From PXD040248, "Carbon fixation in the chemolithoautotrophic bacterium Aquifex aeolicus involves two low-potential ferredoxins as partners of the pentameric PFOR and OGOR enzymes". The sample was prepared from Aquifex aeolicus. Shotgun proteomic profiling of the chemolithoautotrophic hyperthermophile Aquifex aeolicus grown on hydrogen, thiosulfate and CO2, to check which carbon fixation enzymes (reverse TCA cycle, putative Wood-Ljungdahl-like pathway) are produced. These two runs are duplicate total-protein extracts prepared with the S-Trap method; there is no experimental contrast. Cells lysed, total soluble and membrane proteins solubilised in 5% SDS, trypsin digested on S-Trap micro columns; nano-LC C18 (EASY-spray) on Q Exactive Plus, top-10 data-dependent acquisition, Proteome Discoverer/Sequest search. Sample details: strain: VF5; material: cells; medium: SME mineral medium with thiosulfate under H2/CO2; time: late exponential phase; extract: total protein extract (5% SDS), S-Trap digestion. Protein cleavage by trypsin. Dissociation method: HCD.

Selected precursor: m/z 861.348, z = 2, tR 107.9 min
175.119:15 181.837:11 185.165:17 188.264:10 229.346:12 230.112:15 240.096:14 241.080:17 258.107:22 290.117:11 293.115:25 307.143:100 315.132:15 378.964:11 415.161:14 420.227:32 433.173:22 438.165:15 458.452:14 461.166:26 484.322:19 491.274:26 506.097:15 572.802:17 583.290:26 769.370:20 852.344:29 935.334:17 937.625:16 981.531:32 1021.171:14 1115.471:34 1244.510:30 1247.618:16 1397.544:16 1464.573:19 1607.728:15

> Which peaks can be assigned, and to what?
307.143: y2, 420.227: y3, 583.290: y4, 769.370: y5, 1115.471: y8, 1244.510: y9, 1464.573: y11, 258.107: b2, 315.132: b3, 290.117: y2-NH3, 240.096: b2-H2O, 241.080: b2-NH3, 461.166: b4-NH3, 935.334: b8-H2O, 1397.544: b11-H2O, 230.112: a2, 852.344: precursor-H2O++, 293.115: int YE

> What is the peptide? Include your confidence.
QEGYEC(cam)ADWYIC(cam)K
Match probability: 99%

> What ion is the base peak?
That peak, m/z 307.143, is y2: the last 2 residues (CK), charge 1+.

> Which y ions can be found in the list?
y2, y3, y4, y5, y8, y9 and y11.

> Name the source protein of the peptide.
Peroxiredoxin (aq_858, O67024), residues 207 to 219.

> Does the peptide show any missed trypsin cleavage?
No.